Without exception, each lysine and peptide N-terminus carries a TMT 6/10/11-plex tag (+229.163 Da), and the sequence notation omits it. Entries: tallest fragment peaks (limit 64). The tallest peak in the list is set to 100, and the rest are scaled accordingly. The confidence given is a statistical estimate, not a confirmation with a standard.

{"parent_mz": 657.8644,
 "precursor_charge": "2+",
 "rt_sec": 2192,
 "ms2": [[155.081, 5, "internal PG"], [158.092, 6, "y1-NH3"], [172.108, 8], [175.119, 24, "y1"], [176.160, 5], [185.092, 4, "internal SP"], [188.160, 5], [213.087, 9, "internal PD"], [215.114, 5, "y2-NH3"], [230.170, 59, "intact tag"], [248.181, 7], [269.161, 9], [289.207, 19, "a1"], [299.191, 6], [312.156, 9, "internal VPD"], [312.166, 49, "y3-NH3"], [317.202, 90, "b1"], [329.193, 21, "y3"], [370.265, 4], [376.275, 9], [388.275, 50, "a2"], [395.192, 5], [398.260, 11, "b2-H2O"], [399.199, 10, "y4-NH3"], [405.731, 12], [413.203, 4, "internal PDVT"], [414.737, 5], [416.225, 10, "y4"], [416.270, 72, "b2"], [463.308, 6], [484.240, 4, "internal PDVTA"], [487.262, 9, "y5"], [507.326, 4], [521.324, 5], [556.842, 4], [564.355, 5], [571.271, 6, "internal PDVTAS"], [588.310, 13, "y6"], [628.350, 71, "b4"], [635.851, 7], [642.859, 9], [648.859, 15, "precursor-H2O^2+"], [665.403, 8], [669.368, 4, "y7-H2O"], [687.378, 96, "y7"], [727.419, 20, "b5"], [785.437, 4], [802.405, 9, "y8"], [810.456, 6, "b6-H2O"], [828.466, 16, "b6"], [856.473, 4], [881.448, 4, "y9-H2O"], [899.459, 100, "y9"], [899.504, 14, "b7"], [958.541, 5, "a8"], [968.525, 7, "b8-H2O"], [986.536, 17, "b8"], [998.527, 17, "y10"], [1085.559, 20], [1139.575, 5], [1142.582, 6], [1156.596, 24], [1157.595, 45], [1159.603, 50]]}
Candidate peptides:
  SVPDVTASPGR (99%)
Modifications: only the fixed ones
Precursor error: +0.0 ppm
Matched intensity: 76%
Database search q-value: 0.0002
Precursor neutral mass: 1313.714 Da
Residues whose order the peaks leave open: P9-G10

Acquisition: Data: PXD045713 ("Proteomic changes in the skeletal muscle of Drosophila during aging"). organism=Drosophila melanogaster. Recorded for this sample: run type: fraction series; strain: w1118; material: thorax (skeletal muscle), male; mixed conditions: age 1 week and 8 weeks; fraction: 12. Peptides were produced with trypsin as the protease. Fragmentation: HCD; instrument: Orbitrap Fusion.